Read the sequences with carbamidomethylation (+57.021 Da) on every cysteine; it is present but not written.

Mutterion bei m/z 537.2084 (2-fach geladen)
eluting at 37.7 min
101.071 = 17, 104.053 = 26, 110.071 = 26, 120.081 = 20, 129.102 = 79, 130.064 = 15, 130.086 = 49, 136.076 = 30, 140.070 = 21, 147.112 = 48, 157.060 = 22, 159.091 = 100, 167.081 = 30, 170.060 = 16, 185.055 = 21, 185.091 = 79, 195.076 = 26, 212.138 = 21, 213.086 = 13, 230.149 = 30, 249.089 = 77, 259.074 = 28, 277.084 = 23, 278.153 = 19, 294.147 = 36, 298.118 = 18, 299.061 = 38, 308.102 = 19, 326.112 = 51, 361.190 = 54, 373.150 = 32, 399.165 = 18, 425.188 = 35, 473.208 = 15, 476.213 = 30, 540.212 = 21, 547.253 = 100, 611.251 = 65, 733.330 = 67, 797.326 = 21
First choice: M(+15.99)EWADMM(+15.99)K
Confidence: tentative, 55%
Alternative assignments: M(+15.99)EWADM(+15.99)MK (tentative, 45%)
Too few site-determining ions to place the modification firmly.
Observed mass: 1072.402 Da
What each peak is, assuming the first:
547.25,y5-CH4SO
159.09,imm. W
129.10,y1-H2O
249.09,a2
733.33,y6-CH4SO
611.25,y5
361.19,y3-CH4SO
130.09,y1-NH3
147.11,y1
294.15,y2
425.19,y3
373.15,internal-WAD
476.21,y4-CH4SO
230.15,y2-CH4SO
259.07,b2-H2O
104.05,imm. M
277.08,b2
540.21,y4
797.33,y6
399.17,y6²⁺
213.09,b2-CH4SO

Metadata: The sample: material: cell pellet. Protein cleavage by trypsin. What were the spectra measured on? Q Exactive.